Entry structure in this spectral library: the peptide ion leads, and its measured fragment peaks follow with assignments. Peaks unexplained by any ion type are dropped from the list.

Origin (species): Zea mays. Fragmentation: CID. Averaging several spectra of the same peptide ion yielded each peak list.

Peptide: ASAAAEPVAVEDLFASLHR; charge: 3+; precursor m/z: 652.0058
727.38 ; intensité 100 [y13^2]
730.39 ; intensité 42 [y6]
1087.54 ; intensité 37 [y9]
583.32 ; intensité 31 [y5]
958.50 ; intensité 27 [y8]
843.47 ; intensité 21 [y7]
512.29 ; intensité 20 [y4]
827.42 ; intensité 20 [y15^2]
791.90 ; intensité 19 [y14^2]
1186.61 ; intensité 18 [y10]
1257.64 ; intensité 17 [y11]
629.32 ; intensité 15 [y11^2]
862.94 ; intensité 15 [y16^2]
782.90 ; intensité 14 [y14-18^2]
611.30 ; intensité 13 [int. PVAVED]
301.14 ; intensité 13 [b4]
230.11 ; intensité 10 [b3]
212.10 ; intensité 10 [b3-18]
501.22 ; intensité 10 [b6]
268.16 ; intensité 10 [int. PVA]
372.18 ; intensité 9 [b5]
898.46 ; intensité 9 [y17^2]
425.25 ; intensité 8 [y3]
678.86 ; intensité 8 [y12^2]
768.38 ; intensité 7 [b9]
593.81 ; intensité 7 [y10^2]
343.15 ; intensité 6 [int. AAAE]
Probability correct: 0.99

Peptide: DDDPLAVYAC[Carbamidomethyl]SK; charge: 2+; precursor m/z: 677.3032
628.27 ; intensité 100 [y5]
798.37 ; intensité 87 [y7]
727.33 ; intensité 80 [y6]
504.75 ; intensité 42 [y9^2]
443.13 ; intensité 34 [b4]
1008.50 ; intensité 34 [y9]
911.45 ; intensité 29 [y8]
627.25 ; intensité 26 [b6]
346.08 ; intensité 26 [b3]
556.22 ; intensité 25 [b5]
726.31 ; intensité 25 [b7]
465.20 ; intensité 24 [y4]
528.22 ; intensité 13 [a5]
553.26 ; intensité 12 [y10-18^2]
889.39 ; intensité 11 [b8]
394.17 ; intensité 10 [y3]
668.79 ; intensité 10 [prec-18^2+i]
562.27 ; intensité 9 [y10^2]
668.29 ; intensité 7 [prec-18^2]
990.50 ; intensité 7 [y9-18]
609.24 ; intensité 7 [b6-18]
Probability correct: 0.99